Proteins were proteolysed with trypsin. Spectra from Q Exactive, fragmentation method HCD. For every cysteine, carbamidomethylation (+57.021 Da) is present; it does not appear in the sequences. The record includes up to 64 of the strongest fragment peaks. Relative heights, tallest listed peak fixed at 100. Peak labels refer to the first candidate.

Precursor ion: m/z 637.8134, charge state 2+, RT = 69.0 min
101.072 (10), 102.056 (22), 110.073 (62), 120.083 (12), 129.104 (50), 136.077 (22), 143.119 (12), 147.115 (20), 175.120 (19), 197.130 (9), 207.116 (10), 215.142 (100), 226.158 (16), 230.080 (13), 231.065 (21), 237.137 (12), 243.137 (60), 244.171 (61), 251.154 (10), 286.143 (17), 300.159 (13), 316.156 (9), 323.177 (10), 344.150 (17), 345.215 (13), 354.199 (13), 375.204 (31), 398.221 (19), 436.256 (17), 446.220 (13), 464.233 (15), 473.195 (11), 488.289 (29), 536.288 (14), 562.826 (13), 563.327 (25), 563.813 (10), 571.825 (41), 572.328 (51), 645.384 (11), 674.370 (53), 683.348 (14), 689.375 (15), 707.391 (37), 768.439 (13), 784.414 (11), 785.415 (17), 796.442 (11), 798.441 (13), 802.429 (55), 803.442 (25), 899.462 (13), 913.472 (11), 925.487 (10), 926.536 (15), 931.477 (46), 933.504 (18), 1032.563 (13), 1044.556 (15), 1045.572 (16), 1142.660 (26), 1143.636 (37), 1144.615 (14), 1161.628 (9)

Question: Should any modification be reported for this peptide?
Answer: No reportable modification.

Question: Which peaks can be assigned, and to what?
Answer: 101.072 -> immonium Q, 102.056 -> immonium E, 175.120 -> y1, 231.065 -> b2, 316.156 -> a3, 344.150 -> b3, 375.204 -> y3, 473.195 -> b4, 488.289 -> y4, 674.370 -> y5, 784.414 -> y6-H2O, 802.429 -> y6, 913.472 -> y7-H2O, 931.477 -> y7, 1044.556 -> y8

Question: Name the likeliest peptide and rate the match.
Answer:
1. DDLEQWIAER	0.99